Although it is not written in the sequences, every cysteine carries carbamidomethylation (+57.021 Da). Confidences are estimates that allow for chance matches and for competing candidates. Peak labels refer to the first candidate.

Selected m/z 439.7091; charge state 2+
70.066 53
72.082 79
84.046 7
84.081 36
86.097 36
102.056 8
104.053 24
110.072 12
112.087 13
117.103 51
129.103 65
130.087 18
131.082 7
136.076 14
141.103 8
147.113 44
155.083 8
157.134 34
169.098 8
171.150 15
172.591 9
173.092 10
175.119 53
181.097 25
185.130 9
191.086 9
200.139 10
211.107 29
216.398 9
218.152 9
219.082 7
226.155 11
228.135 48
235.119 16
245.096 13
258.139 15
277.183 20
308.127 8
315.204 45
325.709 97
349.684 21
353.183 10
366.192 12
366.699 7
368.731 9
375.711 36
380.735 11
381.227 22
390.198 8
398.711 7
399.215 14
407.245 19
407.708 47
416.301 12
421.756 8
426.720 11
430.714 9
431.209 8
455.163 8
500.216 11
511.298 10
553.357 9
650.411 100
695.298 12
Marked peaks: 147.113 [y1]; 218.152 [y2]; 315.204 [y3]; 366.192 [y7++]; 245.096 [b2]; 129.103 [y1-H2O]; 130.087 [y1-NH3]; 200.139 [y2-H2O]; 181.097 [b2-CH4SO]; 353.183 [b4-CH4SO]; 500.216 [b5-CH4SO]; 407.708 [prec-CH4SO++]; 70.066 [P immonium]; 84.081 [K-NH3 immonium]; 104.053 [M immonium]
First choice: M(ox)PTAM(ox)PAK
Confidence: 0.99
Other contenders: n/a
Share of listed intensity explained: 30%
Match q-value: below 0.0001
Organism: Ectocarpus siliculosus
Measured neutral mass: 877.404 Da

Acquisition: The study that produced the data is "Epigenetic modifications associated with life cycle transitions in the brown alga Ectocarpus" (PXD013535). Sample from Ectocarpus siliculosus. The study surveys histone post-translational modifications in the brown alga Ectocarpus by mass spectrometry of gel-purified histones. It combines this census with ChIP-seq and RNA-seq of sporophyte and gametophyte generations to relate histone marks to generation-biased gene expression. The deposited runs are identification runs. The proteins had been digested by trypsin. Acquired on Q Exactive HF-X with HCD.